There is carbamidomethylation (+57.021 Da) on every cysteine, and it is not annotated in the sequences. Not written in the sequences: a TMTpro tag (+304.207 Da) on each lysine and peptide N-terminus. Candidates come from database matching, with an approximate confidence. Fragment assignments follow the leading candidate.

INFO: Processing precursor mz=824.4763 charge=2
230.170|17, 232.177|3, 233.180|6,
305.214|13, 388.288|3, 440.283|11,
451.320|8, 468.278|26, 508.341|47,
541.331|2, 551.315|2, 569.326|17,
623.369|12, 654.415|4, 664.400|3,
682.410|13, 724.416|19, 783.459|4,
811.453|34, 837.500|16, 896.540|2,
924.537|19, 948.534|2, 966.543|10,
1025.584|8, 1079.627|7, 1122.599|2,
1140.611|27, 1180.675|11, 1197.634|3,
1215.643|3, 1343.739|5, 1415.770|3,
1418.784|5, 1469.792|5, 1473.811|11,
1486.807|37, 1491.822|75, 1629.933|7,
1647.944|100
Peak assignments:
mz,ion
451.320,y1+ +K
508.341,y2+ +G
623.369,y3+ +D
724.416,y4+ +T
837.500,y5+ +L
966.543,y6+ +E
1079.627,y7+ +L
1180.675,y8+ +T
468.278,b1+ +Y
569.326,b2+ +T
682.410,b3+ +L
811.453,b4+ +E
924.537,b5+ +L
1025.584,b6+ +T
1140.611,b7+ +D
1197.634,b8+ +G
948.534,y6-H2O+
551.315,b2-H2O+
664.400,b3-H2O+
1122.599,b7-H2O+
440.283,a1+
541.331,a2+
654.415,a3+
783.459,a4+
896.540,a5+
1647.944,precursor+
305.214,cleaved tag
Possible identities:
1. YTLELTDGK: 99%
Elemental formula: C62[13C]14H124N12[15N]4O23 | Precursor error: +0.3 ppm | Share of listed intensity explained: 70% | Protein: Myomesin-3 (MYOM3, A0A9F2N3M7) | Neutral mass: 1646.938 Da | Stretches of unproven order: none

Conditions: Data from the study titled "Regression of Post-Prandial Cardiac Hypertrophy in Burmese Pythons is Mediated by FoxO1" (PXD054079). Species sampled: Python bivittatus. The sample: material: heart ventricle tissue; mixed: pooled feeding timepoints (TMT multiplex). enzyme=trypsin. Note that the instrument was Q Exactive HF-X. Charge deconvolution was applied to those fragments whose charge was readable.